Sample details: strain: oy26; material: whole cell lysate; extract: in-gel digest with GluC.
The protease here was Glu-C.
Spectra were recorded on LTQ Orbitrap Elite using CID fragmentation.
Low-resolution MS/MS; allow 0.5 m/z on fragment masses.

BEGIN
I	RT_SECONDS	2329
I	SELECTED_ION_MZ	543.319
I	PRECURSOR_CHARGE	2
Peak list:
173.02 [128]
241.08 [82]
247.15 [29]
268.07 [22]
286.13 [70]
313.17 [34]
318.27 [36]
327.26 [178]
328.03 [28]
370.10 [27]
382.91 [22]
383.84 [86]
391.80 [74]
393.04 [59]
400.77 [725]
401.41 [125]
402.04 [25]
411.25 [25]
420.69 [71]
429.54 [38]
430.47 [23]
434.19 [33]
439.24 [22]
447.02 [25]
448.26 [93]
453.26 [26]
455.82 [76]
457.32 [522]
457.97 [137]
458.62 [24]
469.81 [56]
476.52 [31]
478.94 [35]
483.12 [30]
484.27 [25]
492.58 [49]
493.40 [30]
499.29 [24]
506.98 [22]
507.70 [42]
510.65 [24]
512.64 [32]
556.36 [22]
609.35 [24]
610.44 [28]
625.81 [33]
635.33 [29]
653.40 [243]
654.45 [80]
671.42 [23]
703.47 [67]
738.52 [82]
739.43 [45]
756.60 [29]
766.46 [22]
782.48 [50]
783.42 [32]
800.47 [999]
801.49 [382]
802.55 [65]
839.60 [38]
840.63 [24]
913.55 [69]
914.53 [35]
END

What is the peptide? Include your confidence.
1. TALPARKTVE [secure]

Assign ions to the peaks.
800.47 [y(7)] | 400.77 [y(7)²⁺] | 457.32 [y(8)²⁺] | 801.49 [y(7) 13C] | 173.02 [b(2)] | 448.26 [y(8)-H2O²⁺] | 738.52 [b(7)] | 286.13 [b(3)] | 913.55 [y(8)] | 703.47 [y(6)] | 782.48 [y(7)-H2O] | 739.43 [b(7) 13C] | 839.60 [b(8)] | 914.53 [y(8) 13C] | 247.15 [y(2)] | 610.44 [b(6)] | 840.63 [b(8) 13C]

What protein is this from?
Heat shock protein 70 homolog C57A7.12 (SPAC57A7.12, P87142), residues 454 to 463 (other genes whose proteins hold it: 1).

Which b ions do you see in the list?
b2, b3, b6, b7 and b8.

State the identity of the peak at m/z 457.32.
At m/z 457.32: y(8)²⁺, corresponding to the last 8 residues (LPARKTVE), charge 2+.